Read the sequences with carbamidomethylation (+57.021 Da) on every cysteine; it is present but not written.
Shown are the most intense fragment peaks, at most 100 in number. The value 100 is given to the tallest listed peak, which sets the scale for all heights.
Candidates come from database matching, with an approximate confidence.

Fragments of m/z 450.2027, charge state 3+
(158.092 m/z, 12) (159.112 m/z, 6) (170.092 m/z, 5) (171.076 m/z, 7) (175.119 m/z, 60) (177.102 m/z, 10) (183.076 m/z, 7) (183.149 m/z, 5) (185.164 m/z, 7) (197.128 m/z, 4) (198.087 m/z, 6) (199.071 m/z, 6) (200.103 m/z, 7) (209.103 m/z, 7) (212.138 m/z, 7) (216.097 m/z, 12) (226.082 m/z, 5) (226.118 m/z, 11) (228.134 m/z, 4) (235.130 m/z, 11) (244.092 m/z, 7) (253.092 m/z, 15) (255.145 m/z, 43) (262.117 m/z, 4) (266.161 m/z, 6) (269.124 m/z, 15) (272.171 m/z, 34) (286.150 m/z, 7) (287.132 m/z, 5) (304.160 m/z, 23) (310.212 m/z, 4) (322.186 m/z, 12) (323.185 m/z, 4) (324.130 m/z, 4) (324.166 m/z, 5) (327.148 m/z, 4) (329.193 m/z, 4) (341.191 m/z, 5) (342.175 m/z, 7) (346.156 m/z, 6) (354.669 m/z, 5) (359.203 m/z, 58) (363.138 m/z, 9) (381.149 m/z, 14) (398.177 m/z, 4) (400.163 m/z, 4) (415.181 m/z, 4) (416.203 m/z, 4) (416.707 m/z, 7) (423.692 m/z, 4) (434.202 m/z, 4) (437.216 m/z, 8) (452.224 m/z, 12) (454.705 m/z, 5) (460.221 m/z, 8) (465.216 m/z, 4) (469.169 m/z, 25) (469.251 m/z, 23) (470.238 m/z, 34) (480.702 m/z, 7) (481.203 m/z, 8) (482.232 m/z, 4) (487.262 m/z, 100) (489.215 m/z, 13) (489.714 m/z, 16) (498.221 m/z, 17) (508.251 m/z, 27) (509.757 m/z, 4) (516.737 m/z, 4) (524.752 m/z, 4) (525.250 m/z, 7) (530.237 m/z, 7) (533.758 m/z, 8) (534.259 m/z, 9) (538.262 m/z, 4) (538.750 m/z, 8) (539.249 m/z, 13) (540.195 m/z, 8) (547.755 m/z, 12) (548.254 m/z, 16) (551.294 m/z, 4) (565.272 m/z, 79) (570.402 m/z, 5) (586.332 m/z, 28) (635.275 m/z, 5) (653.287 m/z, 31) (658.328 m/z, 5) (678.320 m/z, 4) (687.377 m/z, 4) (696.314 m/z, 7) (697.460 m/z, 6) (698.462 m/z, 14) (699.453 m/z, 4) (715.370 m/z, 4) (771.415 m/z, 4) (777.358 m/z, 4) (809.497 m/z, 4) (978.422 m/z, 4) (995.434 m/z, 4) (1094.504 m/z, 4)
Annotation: y1+ +R 175.12, y2+ +E 304.16, y3++ +F 226.12, y4+ +G 508.25, y5+ +G 565.27, y6+ +M 696.31, b3+ +LAH 322.19, b4+ +D 437.22, b5+ +T 538.26, b6+ +D 653.29, b6++ 327.15, y1-NH3+ 158.09, y2-H2O+ 286.15, y2-NH3+ 287.13, y3-NH3+ 434.20, b6-H2O+ 635.28, int(GGF) 262.12, int(AHD) 324.13, int(HDTD) 469.17
Sequences that fit:
  LAHDTDMGGFER (very high)
Monoisotopic mass: 1347.5877 Da | Error: -1.1 ppm | Cleavages seen: 9 of 11 | Protein: Multidrug resistance efflux pump, putative (SPO0645, Q5LVQ5) | Residues: 366-377 | Protein's organism: Ruegeria pomeroyi | Measured neutral mass: 1347.586 Da | Order not fixed by the main ion series: L1-H3
Likely also present: NEHKPGNMSVLVQSPR (4+), giving b2+ 244.09, y2+ 272.17, y3+ 359.20, b3+ 381.15, y4+ 487.26, y5+ 586.33, b7+ 777.36, b9+ 995.43, b10+ 1094.50

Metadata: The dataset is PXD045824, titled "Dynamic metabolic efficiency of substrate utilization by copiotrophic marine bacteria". The study's record names Alteromonas macleodii and Ruegeria pomeroyi DSS-3. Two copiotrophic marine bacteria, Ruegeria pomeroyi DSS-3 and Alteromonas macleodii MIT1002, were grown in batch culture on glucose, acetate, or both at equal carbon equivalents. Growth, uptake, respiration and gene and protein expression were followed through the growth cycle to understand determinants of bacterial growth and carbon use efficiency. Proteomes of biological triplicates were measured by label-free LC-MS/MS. Experimental condition: strain: DSS-3; material: cells; medium: acetate. Proteins were subjected to digestion with trypsin. Which instrument? Orbitrap Fusion.